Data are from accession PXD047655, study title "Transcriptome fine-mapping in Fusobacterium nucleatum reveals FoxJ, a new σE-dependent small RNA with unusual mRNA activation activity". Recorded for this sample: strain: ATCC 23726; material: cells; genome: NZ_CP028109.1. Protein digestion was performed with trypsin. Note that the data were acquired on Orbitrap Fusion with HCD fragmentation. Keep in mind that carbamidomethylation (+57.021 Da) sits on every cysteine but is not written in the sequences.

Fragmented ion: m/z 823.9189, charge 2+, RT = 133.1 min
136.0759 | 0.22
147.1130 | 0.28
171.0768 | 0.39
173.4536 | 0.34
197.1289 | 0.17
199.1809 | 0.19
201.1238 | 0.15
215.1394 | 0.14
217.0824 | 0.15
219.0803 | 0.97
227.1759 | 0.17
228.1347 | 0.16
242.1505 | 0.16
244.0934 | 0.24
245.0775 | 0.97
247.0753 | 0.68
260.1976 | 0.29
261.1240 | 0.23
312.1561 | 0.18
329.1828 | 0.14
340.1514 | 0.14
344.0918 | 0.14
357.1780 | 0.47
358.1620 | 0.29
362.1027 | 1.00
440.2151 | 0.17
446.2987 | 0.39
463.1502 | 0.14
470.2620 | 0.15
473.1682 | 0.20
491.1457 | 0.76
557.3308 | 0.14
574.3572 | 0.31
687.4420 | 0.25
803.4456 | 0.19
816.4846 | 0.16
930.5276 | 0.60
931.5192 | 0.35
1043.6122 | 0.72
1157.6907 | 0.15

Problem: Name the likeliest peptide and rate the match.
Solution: DMDEILNEIQSVLK
ID confidence: 99%
Next best: none in contention

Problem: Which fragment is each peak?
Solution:
y1	147.1130
internal-IL-CO	199.1809
internal-DE-CO	217.0824
a2	219.0803
internal-IL	227.1759
internal-LN	228.1347
internal-IQ	242.1505
internal-NE	244.0934
internal-DE	245.0775
b2	247.0753
y2	260.1976
internal-IQS	329.1828
internal-DEI-H2O	340.1514
b3-H2O	344.0918
internal-LNE	357.1780
internal-DEI	358.1620
b3	362.1027
y4	446.2987
a4	463.1502
internal-EILN	470.2620
b4	491.1457
y5-NH3	557.3308
y5	574.3572
y6	687.4420
y7	816.4846
y8	930.5276
y9	1043.6122

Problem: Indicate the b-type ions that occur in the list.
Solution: b2, b3 and b4.

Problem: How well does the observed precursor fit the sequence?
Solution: Taking 823.9189 as the calculated m/z, the error equals 0.0 ppm.